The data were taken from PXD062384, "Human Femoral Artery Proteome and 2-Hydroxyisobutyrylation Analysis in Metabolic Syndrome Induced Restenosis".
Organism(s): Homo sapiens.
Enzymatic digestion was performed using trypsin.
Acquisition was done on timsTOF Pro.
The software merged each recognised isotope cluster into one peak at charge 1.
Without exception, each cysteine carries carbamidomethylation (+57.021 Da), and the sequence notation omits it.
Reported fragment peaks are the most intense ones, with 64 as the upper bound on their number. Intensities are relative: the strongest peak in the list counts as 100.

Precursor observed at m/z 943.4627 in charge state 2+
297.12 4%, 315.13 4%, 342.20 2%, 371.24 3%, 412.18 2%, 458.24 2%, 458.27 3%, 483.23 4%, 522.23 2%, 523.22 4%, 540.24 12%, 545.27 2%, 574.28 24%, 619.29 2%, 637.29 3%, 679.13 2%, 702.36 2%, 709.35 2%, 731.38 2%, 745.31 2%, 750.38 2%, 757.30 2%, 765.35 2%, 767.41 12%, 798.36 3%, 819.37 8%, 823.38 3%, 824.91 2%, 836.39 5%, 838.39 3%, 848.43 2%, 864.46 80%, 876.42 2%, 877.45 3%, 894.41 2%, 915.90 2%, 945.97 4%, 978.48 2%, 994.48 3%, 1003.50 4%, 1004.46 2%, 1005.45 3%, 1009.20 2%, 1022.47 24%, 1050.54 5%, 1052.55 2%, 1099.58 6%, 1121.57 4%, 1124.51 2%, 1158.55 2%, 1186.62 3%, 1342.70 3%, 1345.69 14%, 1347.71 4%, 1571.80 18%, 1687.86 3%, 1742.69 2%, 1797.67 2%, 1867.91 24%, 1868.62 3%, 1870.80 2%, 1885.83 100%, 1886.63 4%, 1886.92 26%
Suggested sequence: QADPQPQAWPPPDSPVR
Match probability: 0.99
Close rivals: none
Calculated monoisotopic mass: 1884.9119 Da | Precursor mass error: -0.5 ppm | Intensity explained: 43% | Protein match: KN motif and ankyrin repeat domain-containing protein 2 (KANK2, Q63ZY3) | Protein positions: 310-326 | Organism: Homo sapiens | Precursor neutral mass: 1884.911 Da | Stretches of unproven order: Q1-D3, P11-D13, P15-R17
Explained peaks:
mz,ion
297.12,b(3)-18
315.13,b(3)
371.24,y(3)
412.18,b(4)
458.27,y(4)
483.23,internal PQAW
522.23,b(5)-18
523.22,b(5)-17
540.24,b(5)
619.29,b(6)-18
637.29,b(6)
750.38,y(7)-17
765.35,b(7)
767.41,y(7)
819.37,b(8)-17
836.39,b(8)
864.46,y(8)
1004.46,b(9)-18
1005.45,b(9)-17
1022.47,b(9)
1050.54,y(9)
1121.57,y(10)
1571.80,y(14)